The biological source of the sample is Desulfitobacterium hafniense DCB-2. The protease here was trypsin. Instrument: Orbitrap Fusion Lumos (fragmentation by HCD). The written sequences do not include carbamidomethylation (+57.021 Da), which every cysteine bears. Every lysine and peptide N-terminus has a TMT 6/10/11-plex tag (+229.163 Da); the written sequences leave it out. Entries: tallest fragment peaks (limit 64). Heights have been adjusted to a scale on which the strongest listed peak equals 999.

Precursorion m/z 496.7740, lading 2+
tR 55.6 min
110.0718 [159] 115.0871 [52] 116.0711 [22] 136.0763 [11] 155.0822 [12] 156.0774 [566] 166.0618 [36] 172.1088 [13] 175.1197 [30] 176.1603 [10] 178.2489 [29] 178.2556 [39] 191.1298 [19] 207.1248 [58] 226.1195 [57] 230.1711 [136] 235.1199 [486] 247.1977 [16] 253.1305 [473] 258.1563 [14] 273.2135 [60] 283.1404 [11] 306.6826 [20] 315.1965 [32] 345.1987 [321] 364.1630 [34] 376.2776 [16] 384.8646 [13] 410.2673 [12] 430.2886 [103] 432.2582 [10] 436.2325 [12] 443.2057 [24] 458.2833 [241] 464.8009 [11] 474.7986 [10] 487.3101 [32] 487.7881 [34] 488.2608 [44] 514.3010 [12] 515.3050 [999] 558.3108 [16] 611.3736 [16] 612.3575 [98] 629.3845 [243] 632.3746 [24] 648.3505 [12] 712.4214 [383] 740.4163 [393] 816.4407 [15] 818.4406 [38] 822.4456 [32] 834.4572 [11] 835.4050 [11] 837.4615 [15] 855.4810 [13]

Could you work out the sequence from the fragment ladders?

Neutral mass 991.533 Da (precursor m/z 496.7740, 2+).

Reading the y ions from the C-terminus, with water plus a proton (19.018) as the start:
y1 156.0774: +137.0596 = H
y2 253.1305: +97.0531 = P
y(n) 648.3505: +395.2200 = an unread stretch
Subtracting the last y ion from MH+: 344.19 = D with the terminal +229.16

b ladder, read from the N-terminal end, beginning with a proton (1.007):
b1 345.1987: +344.1914 = D with the terminal +229.16
b2 458.2833: +113.0846 = L/I
b3 515.3050: +57.0217 = G
b4 612.3575: +97.0525 = P
b5 740.4163: +128.0588 = Q
Last b ion to whole peptide (MH+, less water): 234.11 = a gap (could be A + Y, or F + S, or H + P, in either order)

The matched sequence, DLGPQPH, has a theoretical mass of 991.529 Da. Note that the steps do not separate L from I.

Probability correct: 98%
Assigned peaks:
515.3050: b3
156.0774: y1
235.1199: y2-H2O
253.1305: y2
740.4163: b5
712.4214: a5
345.1987: b1
458.2833: b2
110.0718: imm H
230.1711: cleaved tag
430.2886: a2
612.3575: b4
226.1195: int. PQ
488.2608: p-NH3(2+)
364.1630: y3-NH3
487.3101: a3
155.0822: int. GP
648.3505: y6
283.1404: int. GPQ